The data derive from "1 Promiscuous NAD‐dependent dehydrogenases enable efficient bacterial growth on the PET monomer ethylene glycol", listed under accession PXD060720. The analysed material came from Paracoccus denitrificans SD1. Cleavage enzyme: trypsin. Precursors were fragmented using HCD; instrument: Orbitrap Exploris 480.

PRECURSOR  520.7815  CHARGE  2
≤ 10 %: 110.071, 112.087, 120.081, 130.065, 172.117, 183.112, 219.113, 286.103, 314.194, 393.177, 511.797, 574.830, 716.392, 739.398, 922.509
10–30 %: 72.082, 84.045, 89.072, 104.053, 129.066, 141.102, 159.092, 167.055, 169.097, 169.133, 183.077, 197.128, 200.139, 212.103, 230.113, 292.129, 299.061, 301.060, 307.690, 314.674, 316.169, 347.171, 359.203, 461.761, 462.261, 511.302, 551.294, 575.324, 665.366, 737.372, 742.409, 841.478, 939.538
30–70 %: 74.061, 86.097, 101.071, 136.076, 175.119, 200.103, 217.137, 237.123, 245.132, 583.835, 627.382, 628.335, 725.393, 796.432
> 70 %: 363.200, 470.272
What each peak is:
| m/z | ion |
|---|---|
| 84.045 | immonium E-H2O |
| 86.097 | immonium L/I |
| 104.053 | immonium M |
| 112.087 | immonium R-NH3 |
| 175.119 | y1 |
| 217.137 | a2 |
| 245.132 | b2 |
| 314.674 | y5^2 |
| 316.169 | b3 |
| 363.200 | y6^2 |
| 628.335 | y5 |
| 725.393 | y6 |
| 796.432 | y7 |
Rank 1: MLAPPLNER, probability 98%
Modifications: none
Elemental formula: C45H77N13O13S
Theoretical neutral mass: 1039.5485 Da
Explained intensity: 30%
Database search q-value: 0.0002
Organism: Paracoccus denitrificans
Precursor neutral mass: 1039.548 Da